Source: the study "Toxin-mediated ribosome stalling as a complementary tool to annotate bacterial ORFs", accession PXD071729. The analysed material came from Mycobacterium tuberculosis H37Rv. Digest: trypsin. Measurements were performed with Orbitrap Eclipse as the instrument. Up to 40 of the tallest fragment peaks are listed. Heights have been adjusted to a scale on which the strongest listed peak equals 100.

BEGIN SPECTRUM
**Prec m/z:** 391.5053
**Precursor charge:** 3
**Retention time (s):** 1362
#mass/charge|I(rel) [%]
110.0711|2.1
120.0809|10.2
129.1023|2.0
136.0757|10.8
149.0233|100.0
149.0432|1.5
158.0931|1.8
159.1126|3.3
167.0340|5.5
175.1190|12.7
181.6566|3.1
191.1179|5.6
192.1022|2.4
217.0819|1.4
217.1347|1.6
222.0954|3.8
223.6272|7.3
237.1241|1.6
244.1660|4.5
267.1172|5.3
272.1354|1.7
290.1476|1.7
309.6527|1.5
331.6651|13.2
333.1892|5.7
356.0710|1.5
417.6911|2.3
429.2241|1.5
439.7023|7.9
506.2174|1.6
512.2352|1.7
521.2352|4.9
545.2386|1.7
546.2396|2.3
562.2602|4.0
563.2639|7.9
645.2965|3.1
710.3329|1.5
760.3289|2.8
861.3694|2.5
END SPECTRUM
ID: MYTDTDRDR, confident, 99%
Calculated mass: 1171.4928 Da; Matched intensity: 30%; Bond coverage: 6 of 8; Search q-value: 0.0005; Source protein: ESX-1 secretion system protein EccCa1 (eccCa1, P9WNB3); Position in protein: 436-444; Taxon: Mycobacterium tuberculosis; Order not shown by the fragments: T3-D4, T5-D6
Marked peaks: y1 (175.1190); y2 (290.1476); y3^2 (223.6272); y5^2 (331.6651); y7^2 (439.7023); y8^2 (521.2352); y1-17 (158.0931); y2-18 (272.1354); y3-17 (429.2241); y5-17 (645.2965); y6-17 (760.3289); y7-17 (861.3694); a2 (267.1172); Imm-Y (136.0757)